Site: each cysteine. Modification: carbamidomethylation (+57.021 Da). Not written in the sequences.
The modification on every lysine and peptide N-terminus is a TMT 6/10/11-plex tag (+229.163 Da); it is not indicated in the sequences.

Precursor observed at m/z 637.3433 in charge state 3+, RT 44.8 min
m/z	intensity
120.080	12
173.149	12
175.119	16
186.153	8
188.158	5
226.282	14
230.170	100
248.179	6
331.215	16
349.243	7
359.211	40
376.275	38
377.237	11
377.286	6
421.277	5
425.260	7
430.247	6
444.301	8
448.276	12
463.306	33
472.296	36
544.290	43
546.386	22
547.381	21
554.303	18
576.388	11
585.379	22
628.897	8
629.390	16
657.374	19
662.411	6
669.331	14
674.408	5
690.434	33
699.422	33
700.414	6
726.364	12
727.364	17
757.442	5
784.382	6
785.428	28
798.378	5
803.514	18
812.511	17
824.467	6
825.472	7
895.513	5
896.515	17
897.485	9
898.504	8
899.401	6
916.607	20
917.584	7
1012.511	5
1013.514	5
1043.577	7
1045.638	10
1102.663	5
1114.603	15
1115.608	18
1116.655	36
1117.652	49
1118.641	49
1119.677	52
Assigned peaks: 175.12 y(1); 425.26 y(3); 554.30 y(4); 669.33 y(5); 798.38 y(6); 1012.51 y(8); 430.25 b(2); 544.29 b(3); 657.37 b(4); 785.43 b(5); 898.50 b(6); 757.44 a(5); 230.17 whole tag; 1013.51 y(8) M+1
Suggested sequence: AENLQLLTEN[+0.9840]ELHR
P(correct): 98%
Mods: deamidation on N10
Formula: C79[13C]4H137N22[15N]O28
Calculated mass: 1909.0108 Da
Error: -1.4 ppm
Cleavages seen: 10 of 13
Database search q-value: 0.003
Protein: Protein HEXIM1 (HEXIM1, O94992)

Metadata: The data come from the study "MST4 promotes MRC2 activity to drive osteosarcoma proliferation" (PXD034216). Sample origin: Homo sapiens. The sample: strain: SaOS-2; material: osteosarcoma cells; tmt mix: MST4 overexpression and empty vector control, three replicates each. Proteins were cut into peptides with trypsin. For these measurements the instrument was Orbitrap Fusion and fragmentation was done by HCD.